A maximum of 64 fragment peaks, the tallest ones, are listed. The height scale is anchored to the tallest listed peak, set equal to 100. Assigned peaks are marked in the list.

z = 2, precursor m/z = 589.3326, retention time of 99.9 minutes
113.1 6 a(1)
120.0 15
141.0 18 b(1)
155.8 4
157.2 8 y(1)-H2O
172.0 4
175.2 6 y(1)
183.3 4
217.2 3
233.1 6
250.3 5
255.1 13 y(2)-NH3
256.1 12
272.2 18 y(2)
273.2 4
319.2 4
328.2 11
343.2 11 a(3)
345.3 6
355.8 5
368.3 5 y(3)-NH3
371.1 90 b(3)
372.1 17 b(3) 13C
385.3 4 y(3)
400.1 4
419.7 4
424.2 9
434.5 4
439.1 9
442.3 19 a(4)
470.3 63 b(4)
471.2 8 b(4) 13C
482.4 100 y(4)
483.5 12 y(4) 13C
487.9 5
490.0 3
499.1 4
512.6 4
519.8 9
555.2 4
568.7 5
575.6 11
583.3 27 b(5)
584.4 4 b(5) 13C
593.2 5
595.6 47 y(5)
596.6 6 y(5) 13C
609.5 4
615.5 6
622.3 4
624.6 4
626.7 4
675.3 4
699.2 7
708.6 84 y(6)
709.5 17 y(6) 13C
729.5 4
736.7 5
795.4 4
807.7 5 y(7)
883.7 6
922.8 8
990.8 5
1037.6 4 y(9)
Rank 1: [+43.0058]-PDDVLLPLPR
Assignment confidence: 90%
Molecular formula: C53H88N14O16; Monoisotopic mass: 1176.6503 Da; Mass error: +0.3 ppm; Intensity explained: 72%; Bond coverage: 8 of 9; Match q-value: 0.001; Precursor neutral mass: 1176.651 Da; Order taken from the database: none

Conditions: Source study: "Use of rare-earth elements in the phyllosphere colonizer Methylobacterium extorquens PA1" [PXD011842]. Biological source: Methylorubrum extorquens PA1. Experimental condition: strain: PA1; material: bacterial cells. The proteins were cleaved with trypsin. Mass spectrometer Orbitrap Fusion, fragmentation HCD. Fragment tolerance: 0.5 m/z.